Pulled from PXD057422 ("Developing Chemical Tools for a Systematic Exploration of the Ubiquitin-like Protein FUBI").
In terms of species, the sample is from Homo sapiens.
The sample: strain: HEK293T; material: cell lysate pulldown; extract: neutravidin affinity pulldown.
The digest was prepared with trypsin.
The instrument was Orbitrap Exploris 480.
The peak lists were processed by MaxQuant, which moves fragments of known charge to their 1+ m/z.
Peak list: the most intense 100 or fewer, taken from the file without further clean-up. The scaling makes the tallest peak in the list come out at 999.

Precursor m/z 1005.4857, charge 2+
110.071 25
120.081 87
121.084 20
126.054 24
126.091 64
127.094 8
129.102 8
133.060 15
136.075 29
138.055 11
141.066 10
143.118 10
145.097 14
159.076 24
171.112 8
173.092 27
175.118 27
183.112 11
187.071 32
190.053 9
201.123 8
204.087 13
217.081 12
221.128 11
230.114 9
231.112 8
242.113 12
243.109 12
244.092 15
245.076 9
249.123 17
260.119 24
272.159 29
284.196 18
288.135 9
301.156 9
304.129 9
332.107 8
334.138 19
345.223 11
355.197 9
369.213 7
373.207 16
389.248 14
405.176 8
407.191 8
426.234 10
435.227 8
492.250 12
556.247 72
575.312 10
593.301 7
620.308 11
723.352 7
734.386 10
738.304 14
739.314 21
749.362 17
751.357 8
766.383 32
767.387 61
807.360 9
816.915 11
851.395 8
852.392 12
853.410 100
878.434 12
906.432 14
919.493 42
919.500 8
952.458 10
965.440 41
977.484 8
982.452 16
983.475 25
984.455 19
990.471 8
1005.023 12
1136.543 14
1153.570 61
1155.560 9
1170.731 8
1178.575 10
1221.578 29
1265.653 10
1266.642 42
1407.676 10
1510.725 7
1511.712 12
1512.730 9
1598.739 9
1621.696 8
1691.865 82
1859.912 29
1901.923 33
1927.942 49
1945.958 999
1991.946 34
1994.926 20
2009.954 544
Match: [Acetyl]-M[Oxidation]EGPLSVFGDRSTGETIR (40%)
Neutral mass: 2008.957 Da
Fragment assignments: 175.118 y1; 389.248 y3; 575.312 y5; 919.493 y8; 1691.865 y16; 190.053 b1; 1621.696 b15; 1221.578 y11-NH3; 1407.676 y13-NH3; 2009.954 precursor; 120.081 F immonium; 121.084 F immonium isotope